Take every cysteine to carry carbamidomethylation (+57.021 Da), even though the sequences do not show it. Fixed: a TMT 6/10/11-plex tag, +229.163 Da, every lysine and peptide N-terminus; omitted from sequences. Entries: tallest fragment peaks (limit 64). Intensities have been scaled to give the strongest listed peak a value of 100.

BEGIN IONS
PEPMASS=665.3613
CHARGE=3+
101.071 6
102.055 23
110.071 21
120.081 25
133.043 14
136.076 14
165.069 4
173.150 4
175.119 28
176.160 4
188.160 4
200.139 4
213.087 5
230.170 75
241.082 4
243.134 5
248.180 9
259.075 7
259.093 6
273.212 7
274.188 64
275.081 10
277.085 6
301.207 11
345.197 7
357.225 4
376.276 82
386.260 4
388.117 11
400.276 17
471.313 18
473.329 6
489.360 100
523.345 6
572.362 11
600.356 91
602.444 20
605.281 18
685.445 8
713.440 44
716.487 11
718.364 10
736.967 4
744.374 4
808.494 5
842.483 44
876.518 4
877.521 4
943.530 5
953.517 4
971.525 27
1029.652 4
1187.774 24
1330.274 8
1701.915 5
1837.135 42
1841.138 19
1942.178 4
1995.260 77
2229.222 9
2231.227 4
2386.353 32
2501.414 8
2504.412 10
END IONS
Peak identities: y1 +K 376.276, y2 +L 489.360, y3 +I 602.444, y4 +N 716.487, y5 +C 876.518, b1 +A 301.207, b2 +V 400.276, b3 +A 471.313, b4 +E 600.356, b5 +I 713.440, b6 +E 842.483, b7 +E 971.525, b7-H2O 953.517, a1 273.212, a4 572.362, a5 685.445, a7 943.530, internal EE-H2O 241.082, internal EI 243.134, internal EM(ox)-H2O 259.075, internal EE 259.093, internal CN 275.081, internal EM(ox) 277.085, Imm-E 102.055, Imm-C(cam) 133.043, cleaved tag 230.170, y5 M+1 877.521
Proposed peptides: {"AVAEIEEM(ox)CNILK": "confident, 99%"}
Formula: C80[13C]8H150N18[15N]2O27S2 | Theoretical neutral mass: 1993.0630 Da | Precursor error: -0.5 ppm | Source protein: Glycine amidinotransferase, mitochondrial (GATM, P50440) | Organism: Homo sapiens

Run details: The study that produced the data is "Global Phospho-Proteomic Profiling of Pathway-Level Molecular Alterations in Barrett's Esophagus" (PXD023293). The analysed material came from Homo sapiens. Sample details: material: esophageal biopsy; multiplexed: Barrett's esophagus, paired adjacent normal and non-Barrett's control biopsies. The peptides result from digestion with trypsin. The instrument was Q Exactive HF-X. The peak lists were processed by MaxQuant, which moves fragments of known charge to their 1+ m/z.